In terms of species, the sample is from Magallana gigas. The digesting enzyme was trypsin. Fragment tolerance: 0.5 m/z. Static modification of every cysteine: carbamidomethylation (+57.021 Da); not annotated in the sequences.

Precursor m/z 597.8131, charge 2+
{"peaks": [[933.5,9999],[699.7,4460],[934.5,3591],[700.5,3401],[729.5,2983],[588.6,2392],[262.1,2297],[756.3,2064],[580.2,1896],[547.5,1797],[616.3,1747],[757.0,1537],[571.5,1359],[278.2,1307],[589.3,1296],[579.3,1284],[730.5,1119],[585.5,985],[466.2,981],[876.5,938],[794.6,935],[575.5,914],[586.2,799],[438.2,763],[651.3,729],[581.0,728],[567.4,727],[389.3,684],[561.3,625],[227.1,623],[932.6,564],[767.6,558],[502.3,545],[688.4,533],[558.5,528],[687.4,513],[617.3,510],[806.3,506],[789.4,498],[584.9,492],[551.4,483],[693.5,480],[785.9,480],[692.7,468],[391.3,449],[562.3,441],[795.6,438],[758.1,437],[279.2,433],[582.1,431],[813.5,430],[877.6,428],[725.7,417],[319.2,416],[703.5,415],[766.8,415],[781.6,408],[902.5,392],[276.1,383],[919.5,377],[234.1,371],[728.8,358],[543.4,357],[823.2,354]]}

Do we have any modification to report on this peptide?
The answer is no.

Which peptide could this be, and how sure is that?
TCGFLNILEK (0.99)

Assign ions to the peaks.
{"y2": 276.1, "y3": 389.3, "y4": 502.3, "y5": 616.3, "y6": 729.5, "y7": 876.5, "y8": 933.5, "y9^2+": 547.5, "b2": 262.1, "b3": 319.2, "b4": 466.2, "b5": 579.3, "b7": 806.3, "b8": 919.5, "b5-H2O": 561.3, "b7-NH3": 789.4, "b8-NH3": 902.5, "a2": 234.1, "a4": 438.2, "precursor-H2O^2+": 588.6, "y5 isotope": 617.3, "y6 isotope": 730.5, "y7 isotope": 877.6, "y8 isotope": 934.5}

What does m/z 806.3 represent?
The annotation at m/z 806.3 is b7, which stands for the first 7 residues (TCGFLNI), charge 1+.

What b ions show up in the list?
b2, b3, b4, b5, b7 and b8.